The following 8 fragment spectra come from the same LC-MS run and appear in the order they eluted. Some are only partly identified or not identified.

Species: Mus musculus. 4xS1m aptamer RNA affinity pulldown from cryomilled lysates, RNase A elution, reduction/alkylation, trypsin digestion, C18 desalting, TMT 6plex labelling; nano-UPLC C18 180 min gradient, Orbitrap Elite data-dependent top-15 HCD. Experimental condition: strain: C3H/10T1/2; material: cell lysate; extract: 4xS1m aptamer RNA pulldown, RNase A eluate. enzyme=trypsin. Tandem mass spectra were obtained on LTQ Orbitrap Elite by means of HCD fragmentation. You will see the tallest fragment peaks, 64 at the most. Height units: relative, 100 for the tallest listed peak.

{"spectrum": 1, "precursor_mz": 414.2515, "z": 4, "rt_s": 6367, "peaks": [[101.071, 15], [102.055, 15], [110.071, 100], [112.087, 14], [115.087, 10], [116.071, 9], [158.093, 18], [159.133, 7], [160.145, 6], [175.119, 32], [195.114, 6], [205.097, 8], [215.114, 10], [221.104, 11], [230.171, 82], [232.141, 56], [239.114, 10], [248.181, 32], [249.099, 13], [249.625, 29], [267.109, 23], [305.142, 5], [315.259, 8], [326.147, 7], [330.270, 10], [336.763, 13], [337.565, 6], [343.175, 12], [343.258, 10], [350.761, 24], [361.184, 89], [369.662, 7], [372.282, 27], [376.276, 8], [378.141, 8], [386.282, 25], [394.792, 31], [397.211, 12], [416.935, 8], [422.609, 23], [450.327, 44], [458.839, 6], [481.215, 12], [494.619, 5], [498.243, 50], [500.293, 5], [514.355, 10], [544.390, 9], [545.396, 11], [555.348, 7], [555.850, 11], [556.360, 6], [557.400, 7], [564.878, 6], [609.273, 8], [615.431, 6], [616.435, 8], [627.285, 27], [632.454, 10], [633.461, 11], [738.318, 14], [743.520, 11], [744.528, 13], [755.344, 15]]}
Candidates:
1) LK(tmt)AK(tmt)QEHEGR, probability 99%
Bonds covered: 6 of 9; Source protein: Lupus La protein homolog (Ssb, P32067)
Peak annotations: 110.071 -> H immonium, 361.184 -> y3, 230.171 -> intact tag, 232.141 -> y2, 498.243 -> y4, 450.327 -> b4++, 175.119 -> y1, 249.625 -> y4++, 627.285 -> y5, 267.109 -> internal-EH, 158.093 -> y1-NH3, 102.055 -> E immonium, 101.071 -> Q immonium, 755.344 -> y6, 112.087 -> R-NH3 immonium, 738.318 -> y6-NH3, 249.099 -> internal-EH-H2O, 343.175 -> y3-H2O, 481.215 -> y4-NH3, 239.114 -> internal-EH-CO, 215.114 -> y2-NH3, 514.355 -> b5++, 609.273 -> y5-H2O, 369.662 -> y6-NH3++, 305.142 -> y5-H2O++

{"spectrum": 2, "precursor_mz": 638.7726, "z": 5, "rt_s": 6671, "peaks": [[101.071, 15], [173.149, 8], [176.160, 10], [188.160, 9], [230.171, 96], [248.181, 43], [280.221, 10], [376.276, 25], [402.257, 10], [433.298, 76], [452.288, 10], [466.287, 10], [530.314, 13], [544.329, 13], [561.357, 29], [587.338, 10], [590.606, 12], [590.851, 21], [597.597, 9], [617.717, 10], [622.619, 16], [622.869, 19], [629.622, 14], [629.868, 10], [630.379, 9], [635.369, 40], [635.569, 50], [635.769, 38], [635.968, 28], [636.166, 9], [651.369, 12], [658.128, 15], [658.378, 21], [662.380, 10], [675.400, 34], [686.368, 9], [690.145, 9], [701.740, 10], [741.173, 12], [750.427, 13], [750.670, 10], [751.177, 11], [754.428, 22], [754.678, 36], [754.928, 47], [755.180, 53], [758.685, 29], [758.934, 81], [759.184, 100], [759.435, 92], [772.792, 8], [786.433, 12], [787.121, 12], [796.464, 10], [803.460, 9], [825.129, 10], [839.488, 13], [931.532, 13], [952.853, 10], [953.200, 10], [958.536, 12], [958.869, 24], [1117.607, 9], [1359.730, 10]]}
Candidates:
1) (tmt)-K(tmt)PEGTSN(deam)QGK(tmt)K(tmt)GEGAQNQGK(tmt), probability 45%
2) (tmt)-K(tmt)PEGTSNQGK(tmt)K(tmt)GEGAQNQGK(tmt) as its M+1 isotope, probability 10%
3) (tmt)-K(tmt)PEGTSNQ(deam)GK(tmt)K(tmt)GEGAQNQGK(tmt), probability 5%
Peak annotations (top candidate): 230.171 -> intact tag, 433.298 -> y2, 635.569 -> parent-NH3^5 M+1, 635.369 -> parent-NH3^5, 635.769 -> parent-NH3^5 M+2, 675.400 -> y4, 561.357 -> y3, 635.968 -> parent-NH3^5 M+3, 376.276 -> y1, 658.378 -> y4-NH3, 101.071 -> Q immonium, 544.329 -> y3-NH3, 786.433 -> y5-NH3, 796.464 -> b15+++, 630.379 -> y12+++, 803.460 -> y5, 772.792 -> b14+++

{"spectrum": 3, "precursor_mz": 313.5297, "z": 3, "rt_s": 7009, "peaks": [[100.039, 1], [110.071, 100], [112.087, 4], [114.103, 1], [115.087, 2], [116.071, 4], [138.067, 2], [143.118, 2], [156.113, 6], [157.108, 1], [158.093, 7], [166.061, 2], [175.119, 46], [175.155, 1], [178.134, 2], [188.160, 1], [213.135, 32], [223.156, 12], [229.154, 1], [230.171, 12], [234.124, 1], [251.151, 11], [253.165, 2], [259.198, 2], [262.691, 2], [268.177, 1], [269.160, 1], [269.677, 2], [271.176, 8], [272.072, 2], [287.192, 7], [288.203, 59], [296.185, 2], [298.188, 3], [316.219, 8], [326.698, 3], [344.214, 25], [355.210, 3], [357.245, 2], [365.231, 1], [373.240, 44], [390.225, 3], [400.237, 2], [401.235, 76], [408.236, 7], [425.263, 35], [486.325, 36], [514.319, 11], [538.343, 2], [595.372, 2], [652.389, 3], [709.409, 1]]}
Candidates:
1) (tmt)-GGGLHLR, probability 99%
Bonds covered: 6 of 6; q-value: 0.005; Source protein: Protein CASC3 (Casc3, Q8K3W3)
Peak annotations: 110.071 -> H immonium, 401.235 -> b3, 288.203 -> y2, 175.119 -> y1, 373.240 -> a3, 486.325 -> a4, 425.263 -> y3, 213.135 -> y3++, 344.214 -> b2, 230.171 -> intact tag, 223.156 -> internal-LH-CO, 514.319 -> b4, 251.151 -> internal-LH, 271.176 -> y2-NH3, 316.219 -> a2, 158.093 -> y1-NH3, 287.192 -> b1, 408.236 -> y3-NH3, 112.087 -> R-NH3 immonium, 652.389 -> y6, 298.188 -> y5++, 326.698 -> y6++, 259.198 -> a1, 595.372 -> y5, 538.343 -> y4, 269.677 -> y4++, 157.108 -> y1-H2O

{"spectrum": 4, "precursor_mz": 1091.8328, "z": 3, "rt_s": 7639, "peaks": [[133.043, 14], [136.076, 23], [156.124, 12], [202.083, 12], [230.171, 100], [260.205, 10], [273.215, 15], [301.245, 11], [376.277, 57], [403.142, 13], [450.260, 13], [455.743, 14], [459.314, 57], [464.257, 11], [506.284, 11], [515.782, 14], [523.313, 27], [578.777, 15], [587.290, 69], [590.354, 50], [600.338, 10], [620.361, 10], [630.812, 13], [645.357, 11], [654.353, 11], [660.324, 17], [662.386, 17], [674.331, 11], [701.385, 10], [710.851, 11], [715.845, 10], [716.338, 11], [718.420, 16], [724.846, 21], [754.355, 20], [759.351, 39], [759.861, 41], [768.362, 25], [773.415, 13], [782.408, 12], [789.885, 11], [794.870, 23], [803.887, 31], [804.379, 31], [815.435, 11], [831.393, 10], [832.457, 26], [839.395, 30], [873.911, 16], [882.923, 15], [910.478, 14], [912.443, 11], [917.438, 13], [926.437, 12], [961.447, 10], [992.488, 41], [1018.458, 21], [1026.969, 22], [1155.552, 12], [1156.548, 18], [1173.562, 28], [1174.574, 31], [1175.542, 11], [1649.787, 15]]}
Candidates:
1) (tmt)-FERQHMDSSTSAASSSNYC(cam)NQMM(ox)K(tmt) as its M+2 isotope, probability 95%
Bonds covered: 17 of 23; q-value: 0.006; Source protein: Ribonuclease pancreatic (RNASE1, P61823)
Peak annotations: 230.171 -> intact tag, 587.290 -> b7++, 376.277 -> y1, 459.314 -> y2-CH4SO, 590.354 -> y3-CH4SO, 992.488 -> y6-CH4SO, 759.861 -> b11-NH3++, 759.351 -> b11-H2O++, 803.887 -> b12++, 1174.574 -> b7 M+1, 839.395 -> b13++, 1173.562 -> b7, 523.313 -> y2, 832.457 -> y5-CH4SO, 768.362 -> b11++, 136.076 -> Y immonium, 794.870 -> b12-H2O++, 1026.969 -> b17++, 1018.458 -> b17-NH3++, 724.846 -> b10++, 1156.548 -> b7-NH3, 662.386 -> b3, 718.420 -> y4-CH4SO, 873.911 -> b14-H2O++, 578.777 -> b7-NH3++, 882.923 -> b14++, 133.043 -> C(cam) immonium, 455.743 -> b5-NH3++, 910.478 -> b5-NH3, 773.415 -> b4-NH3, 917.438 -> b15-H2O++, 403.142 -> internal-C(cam)NQ, 630.812 -> b8++, 926.437 -> b15++, 1155.552 -> b7-H2O, 202.083 -> internal-SN, 782.408 -> y4, 674.331 -> b9++, 654.353 -> y3, 464.257 -> b5++, 645.357 -> b3-NH3, 506.284 -> b2, 716.338 -> b10-NH3++, 715.845 -> b10-H2O++, 961.447 -> b16-NH3++

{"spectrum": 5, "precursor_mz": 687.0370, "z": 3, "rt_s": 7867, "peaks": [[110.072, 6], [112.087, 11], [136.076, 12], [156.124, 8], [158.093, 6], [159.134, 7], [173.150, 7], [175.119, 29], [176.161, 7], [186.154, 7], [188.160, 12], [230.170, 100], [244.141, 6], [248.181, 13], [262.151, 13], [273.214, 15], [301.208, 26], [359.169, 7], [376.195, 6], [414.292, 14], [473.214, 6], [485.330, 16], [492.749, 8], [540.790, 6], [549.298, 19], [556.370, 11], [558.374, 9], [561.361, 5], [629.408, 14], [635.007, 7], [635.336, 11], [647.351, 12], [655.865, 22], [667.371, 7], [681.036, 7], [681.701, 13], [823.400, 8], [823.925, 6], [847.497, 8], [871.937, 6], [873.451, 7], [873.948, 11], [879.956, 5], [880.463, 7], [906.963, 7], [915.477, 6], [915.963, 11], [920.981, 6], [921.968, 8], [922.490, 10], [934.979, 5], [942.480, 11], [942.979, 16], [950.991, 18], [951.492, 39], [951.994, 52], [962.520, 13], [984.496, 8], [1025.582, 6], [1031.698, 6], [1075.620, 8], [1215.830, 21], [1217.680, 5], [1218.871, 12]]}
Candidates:
1) (tmt)-ALAAAGYDVEK(tmt)NNSR + a sodium ion in place of a proton (+21.982 Da) (site open), probability 90%
Peak annotations: 230.170 -> intact tag, 175.119 -> y1, 301.208 -> b1, 485.330 -> b3, 273.214 -> a1, 414.292 -> b2, 262.151 -> y2, 136.076 -> Y immonium, 112.087 -> R-NH3 immonium, 556.370 -> b4, 984.496 -> b8, 847.497 -> b7, 823.400 -> y13++, 1075.620 -> y7, 880.463 -> y14++ M+1, 359.169 -> y3-NH3, 681.036 -> parent-H2O+++, 473.214 -> y4-NH3, 376.195 -> y3, 158.093 -> y1-NH3, 244.141 -> y2-H2O, 879.956 -> y14++

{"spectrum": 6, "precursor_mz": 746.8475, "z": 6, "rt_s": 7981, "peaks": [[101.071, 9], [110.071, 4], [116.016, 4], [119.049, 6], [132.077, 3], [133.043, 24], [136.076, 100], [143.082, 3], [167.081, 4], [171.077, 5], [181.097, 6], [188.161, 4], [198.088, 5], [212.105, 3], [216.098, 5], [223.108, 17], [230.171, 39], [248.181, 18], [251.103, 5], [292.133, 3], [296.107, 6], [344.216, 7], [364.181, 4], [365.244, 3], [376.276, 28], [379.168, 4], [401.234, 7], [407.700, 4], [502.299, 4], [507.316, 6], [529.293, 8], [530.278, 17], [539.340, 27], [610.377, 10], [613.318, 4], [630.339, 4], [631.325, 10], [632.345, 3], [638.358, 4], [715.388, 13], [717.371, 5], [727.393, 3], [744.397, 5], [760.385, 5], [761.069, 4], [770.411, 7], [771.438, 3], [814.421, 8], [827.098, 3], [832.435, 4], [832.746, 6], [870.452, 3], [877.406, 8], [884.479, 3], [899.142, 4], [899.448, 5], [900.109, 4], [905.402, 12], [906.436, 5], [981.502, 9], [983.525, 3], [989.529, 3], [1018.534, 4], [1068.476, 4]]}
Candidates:
1) (tmt)-NGQ(deam)TNC(cam)YQSYSTM(ox)SITDC(cam)RETGSSK(tmt)YPNC(cam)AYK(tmt), probability 70%
2) (tmt)-NGQTN(deam)C(cam)YQSYSTM(ox)SITDC(cam)RETGSSK(tmt)YPNC(cam)AYK(tmt), probability 10%
3) (tmt)-N(deam)GQTNC(cam)YQSYSTM(ox)SITDC(cam)RETGSSK(tmt)YPNC(cam)AYK(tmt), probability 5%
Source protein: Ribonuclease pancreatic (RNASE1, P61823)
Peak annotations (top candidate): 136.076 -> Y immonium, 230.171 -> intact tag, 376.276 -> y1, 539.340 -> y2, 133.043 -> C(cam) immonium, 223.108 -> internal-SY-CO, 530.278 -> b3, 905.402 -> b6, 631.325 -> b4, 610.377 -> y3, 101.071 -> Q immonium, 981.502 -> y6, 877.406 -> a6, 401.234 -> b2, 344.216 -> b1, 770.411 -> y4, 251.103 -> internal-SY, 198.088 -> internal-TN-H2O, 760.385 -> y15+++, 216.098 -> internal-TN, 1068.476 -> b7, 613.318 -> b4-H2O, 212.105 -> internal-PN

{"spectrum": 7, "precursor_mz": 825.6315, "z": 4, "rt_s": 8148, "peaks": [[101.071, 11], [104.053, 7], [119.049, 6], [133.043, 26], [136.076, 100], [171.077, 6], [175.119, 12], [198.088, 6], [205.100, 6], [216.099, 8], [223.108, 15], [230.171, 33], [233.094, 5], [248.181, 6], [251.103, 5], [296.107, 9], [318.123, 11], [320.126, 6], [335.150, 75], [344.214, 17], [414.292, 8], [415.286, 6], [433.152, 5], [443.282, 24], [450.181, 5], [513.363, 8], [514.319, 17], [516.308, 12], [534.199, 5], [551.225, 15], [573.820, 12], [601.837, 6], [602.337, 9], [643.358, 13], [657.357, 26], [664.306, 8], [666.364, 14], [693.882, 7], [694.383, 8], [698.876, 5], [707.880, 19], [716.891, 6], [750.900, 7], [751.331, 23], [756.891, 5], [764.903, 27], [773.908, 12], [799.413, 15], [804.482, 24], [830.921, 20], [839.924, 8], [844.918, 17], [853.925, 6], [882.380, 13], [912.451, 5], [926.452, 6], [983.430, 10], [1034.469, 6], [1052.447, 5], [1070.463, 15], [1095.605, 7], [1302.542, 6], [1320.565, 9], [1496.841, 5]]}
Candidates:
1) (tmt)-NVAC(cam)K(tmt)NGQ(-nh3)TNC(cam)YQSYSTMSITDC(cam)R, probability 65%
2) (tmt)-NVAC(cam)K(tmt)N(-nh3)GQTNC(cam)YQSYSTMSITDC(cam)R, probability 10%
Peak annotations (top candidate): 136.076 -> Y immonium, 335.150 -> y2, 230.171 -> intact tag, 764.903 -> b10++, 133.043 -> C(cam) immonium, 657.357 -> b8++, 443.282 -> b2, 707.880 -> b9++, 844.918 -> b11++, 344.214 -> b1, 514.319 -> b3, 1070.463 -> y9, 223.108 -> internal-SY-CO, 551.225 -> y4, 882.380 -> y7, 175.119 -> y1, 516.308 -> b5++, 101.071 -> Q immonium, 318.123 -> y2-NH3, 983.430 -> y8, 1320.565 -> y11, 216.099 -> internal-TN, 664.306 -> y5, 104.053 -> M immonium, 926.452 -> b12++, 198.088 -> internal-TN-H2O, 1302.542 -> y11-H2O, 205.100 -> internal-TM-CO, 320.126 -> internal-STM, 601.837 -> b7++, 415.286 -> a2, 251.103 -> internal-SY, 1052.447 -> y9-H2O, 534.199 -> y4-NH3, 433.152 -> y3-NH3, 450.181 -> y3, 233.094 -> internal-TM, 698.876 -> b9-H2O++

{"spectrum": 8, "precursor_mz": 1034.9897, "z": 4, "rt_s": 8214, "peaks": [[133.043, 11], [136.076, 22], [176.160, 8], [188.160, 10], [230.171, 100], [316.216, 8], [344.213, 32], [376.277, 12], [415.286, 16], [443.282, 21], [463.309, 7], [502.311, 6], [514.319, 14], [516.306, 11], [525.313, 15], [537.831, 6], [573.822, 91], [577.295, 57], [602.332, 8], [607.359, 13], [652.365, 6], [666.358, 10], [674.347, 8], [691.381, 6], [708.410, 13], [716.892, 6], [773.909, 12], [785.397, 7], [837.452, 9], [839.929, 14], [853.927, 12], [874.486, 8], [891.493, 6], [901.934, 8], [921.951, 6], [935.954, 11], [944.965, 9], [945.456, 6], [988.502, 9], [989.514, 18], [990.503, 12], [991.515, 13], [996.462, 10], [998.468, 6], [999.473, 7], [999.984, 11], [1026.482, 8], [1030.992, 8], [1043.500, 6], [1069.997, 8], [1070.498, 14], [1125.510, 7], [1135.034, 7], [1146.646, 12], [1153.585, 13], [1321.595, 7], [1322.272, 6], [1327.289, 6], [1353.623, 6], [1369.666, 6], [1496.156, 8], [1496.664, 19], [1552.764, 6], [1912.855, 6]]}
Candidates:
1) (tmt)-NVAC(cam)K(tmt)N(deam)GQTNC(cam)YQSYSTMSITDC(cam)RETGSSK(tmt) as its M+1 isotope, probability 90%
Bonds covered: 22 of 29; Source protein: Ribonuclease pancreatic (RNASE1, P61823)
Peak annotations: 230.171 -> intact tag, 573.822 -> b6++, 577.295 -> y8++, 344.213 -> b1, 136.076 -> Y immonium, 443.282 -> b2, 415.286 -> a2, 514.319 -> b3, 1070.498 -> y17++ M+1, 607.359 -> y4, 1153.585 -> y8, 708.410 -> y5, 853.927 -> b11++, 773.909 -> b10++, 376.277 -> y1, 1146.646 -> b6, 516.306 -> b5++, 133.043 -> C(cam) immonium, 935.954 -> y15-H2O++, 666.358 -> b8++, 944.965 -> y15++, 837.452 -> y6, 674.347 -> b4, 316.216 -> a1, 1069.997 -> y17++, 602.332 -> b7++, 1026.482 -> y16++, 463.309 -> y2, 999.473 -> b13++, 785.397 -> y12++, 1125.510 -> y18-NH3++, 691.381 -> y5-NH3, 1552.764 -> y12-NH3, 716.892 -> b9++, 1369.666 -> y10